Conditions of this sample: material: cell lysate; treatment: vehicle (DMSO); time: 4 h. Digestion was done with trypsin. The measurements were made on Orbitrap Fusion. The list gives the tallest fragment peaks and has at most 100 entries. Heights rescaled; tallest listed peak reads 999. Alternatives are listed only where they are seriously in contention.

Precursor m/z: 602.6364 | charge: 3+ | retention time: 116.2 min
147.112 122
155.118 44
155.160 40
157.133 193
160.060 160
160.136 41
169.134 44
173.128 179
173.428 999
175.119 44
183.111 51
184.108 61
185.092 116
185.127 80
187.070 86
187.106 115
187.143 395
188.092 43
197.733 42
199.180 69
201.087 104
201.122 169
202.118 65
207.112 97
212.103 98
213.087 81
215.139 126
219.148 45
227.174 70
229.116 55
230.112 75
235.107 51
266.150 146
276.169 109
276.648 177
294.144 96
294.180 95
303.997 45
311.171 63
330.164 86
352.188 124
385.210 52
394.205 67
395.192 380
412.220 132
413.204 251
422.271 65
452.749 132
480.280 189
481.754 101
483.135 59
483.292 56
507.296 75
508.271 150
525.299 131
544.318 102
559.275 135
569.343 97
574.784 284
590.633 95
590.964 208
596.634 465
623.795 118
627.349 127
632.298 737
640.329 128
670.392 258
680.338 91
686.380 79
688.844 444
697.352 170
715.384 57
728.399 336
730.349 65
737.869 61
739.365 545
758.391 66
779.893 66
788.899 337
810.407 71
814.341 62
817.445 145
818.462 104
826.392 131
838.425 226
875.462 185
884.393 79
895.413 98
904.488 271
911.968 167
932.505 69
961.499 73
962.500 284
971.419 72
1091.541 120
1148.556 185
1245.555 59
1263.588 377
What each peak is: y1 at 147.112 | int TV-CO at 173.128 | int TV-H2O at 183.111 | int GE at 187.070 | int TI-CO at 187.143 | int TV at 201.122 | a2 at 202.118 | int SF-CO at 207.112 | b2-H2O at 212.103 | b2-NH3 at 213.087 | int TI at 215.139 | int ID at 229.116 | b2 at 230.112 | int SF at 235.107 | y2-H2O at 276.169 | y2 at 294.180 | b3-H2O at 311.171 | int TID at 330.164 | b4-H2O at 412.220 | b4-NH3 at 413.204 | y3 at 480.280 | y7 2+ at 481.754 | b5-H2O at 525.299 | y9 2+ at 574.784 | p-H2O 3+ at 596.634 | y4 at 627.349 | y10 2+ at 632.298 | b6-H2O at 640.329 | y11 2+ at 688.844 | b7-H2O at 697.352 | y5 at 728.399 | y12-H2O 2+ at 730.349 | y12 2+ at 739.365 | y13-H2O 2+ at 779.893 | y13 2+ at 788.899 | b8-H2O at 826.392 | y6 at 875.462 | y7 at 962.500 | y8 at 1091.541 | y9 at 1148.556 | y10 at 1263.588
Best match: QTVTIDGESFTFK[Carboxymethyl]FK
Probability: 60%
Not ruled out: QTVTIDGESFTFKFK[Carboxymethyl], 15%
The doubt is over which residue is modified.